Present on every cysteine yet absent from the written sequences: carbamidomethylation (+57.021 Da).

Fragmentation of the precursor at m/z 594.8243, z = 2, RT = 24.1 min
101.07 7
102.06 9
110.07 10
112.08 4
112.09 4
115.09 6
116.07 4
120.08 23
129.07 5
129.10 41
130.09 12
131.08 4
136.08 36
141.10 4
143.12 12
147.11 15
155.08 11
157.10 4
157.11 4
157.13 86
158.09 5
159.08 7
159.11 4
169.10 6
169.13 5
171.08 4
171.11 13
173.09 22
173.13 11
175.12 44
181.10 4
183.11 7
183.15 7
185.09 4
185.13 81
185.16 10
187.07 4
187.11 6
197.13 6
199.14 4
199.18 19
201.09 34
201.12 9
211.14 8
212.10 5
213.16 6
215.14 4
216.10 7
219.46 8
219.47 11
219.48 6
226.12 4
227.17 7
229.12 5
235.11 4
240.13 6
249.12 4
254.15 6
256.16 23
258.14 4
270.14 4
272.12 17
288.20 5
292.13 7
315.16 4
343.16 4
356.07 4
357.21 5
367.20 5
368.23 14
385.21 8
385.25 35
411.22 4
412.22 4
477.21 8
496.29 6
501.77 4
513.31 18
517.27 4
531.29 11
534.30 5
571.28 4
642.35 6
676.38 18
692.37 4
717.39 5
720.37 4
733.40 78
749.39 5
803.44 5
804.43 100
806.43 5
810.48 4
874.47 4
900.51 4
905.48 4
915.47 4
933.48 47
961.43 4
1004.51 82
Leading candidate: ALAEAGYQPLR - 99%
Chemical formula: C53H85N15O16 | Theoretical neutral mass: 1187.6299 Da | Mass error: +3.5 ppm | Matched intensity: 63% | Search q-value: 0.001 | Neutral mass: 1187.634 Da | Order not fixed by the main ion series: A1-L2
Peaks accounted for: {"y1": 175.12, "y2": 288.20, "y3": 385.25, "y4": 513.31, "y5": 676.38, "y6": 733.40, "y7": 804.43, "y8": 933.48, "y9": 1004.51, "b2": 185.13, "b3": 256.16, "b4": 385.21, "y1-H2O": 157.11, "y1-NH3": 158.09, "y3-NH3": 368.23, "y4-NH3": 496.29, "y8-H2O": 915.47, "a2": 157.13, "a4": 357.21, "internal AG": 129.07, "internal AE-CO": 173.09, "internal PL-CO": 183.15, "internal AE": 201.09, "internal PL": 211.14, "internal QP": 226.12, "internal AEA": 272.12, "internal YQ": 292.13, "Imm-Q": 101.07, "Imm-E": 102.06, "Imm-R-NH3": 112.09, "Imm-Y": 136.08}

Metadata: Sample conditions: organism: Homo sapiens; material: ancient dental calculus; protein fraction: insoluble (GuHCl). Peptides were generated by digestion with trypsin.